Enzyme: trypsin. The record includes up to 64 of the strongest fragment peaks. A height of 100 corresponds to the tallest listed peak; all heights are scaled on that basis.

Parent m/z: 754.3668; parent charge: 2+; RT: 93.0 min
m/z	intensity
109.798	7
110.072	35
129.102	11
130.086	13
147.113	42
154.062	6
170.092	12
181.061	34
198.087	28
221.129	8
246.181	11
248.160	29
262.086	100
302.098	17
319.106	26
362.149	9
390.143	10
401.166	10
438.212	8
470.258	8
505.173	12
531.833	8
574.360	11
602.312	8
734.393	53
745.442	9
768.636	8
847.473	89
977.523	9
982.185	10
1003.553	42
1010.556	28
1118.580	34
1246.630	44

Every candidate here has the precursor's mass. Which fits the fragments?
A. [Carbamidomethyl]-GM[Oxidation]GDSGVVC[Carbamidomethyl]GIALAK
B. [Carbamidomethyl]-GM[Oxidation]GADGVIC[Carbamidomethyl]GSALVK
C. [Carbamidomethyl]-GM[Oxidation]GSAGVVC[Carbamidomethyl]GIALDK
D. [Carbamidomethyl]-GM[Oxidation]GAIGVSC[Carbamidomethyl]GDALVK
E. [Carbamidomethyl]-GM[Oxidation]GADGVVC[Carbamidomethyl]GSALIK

The answer is B, [Carbamidomethyl]-GM[Oxidation]GADGVIC[Carbamidomethyl]GSALVK.

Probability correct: 0.85
Matched peaks:
129.102 → y1-H2O
130.086 → y1-NH3
147.113 → y1
198.087 → b2-CH4SO
246.181 → y2
262.086 → b2
319.106 → b3
362.149 → a4
390.143 → b4
505.173 → b5
574.360 → y6
734.393 → y7
847.473 → y8
1003.553 → y10
1118.580 → y11
1246.630 → y13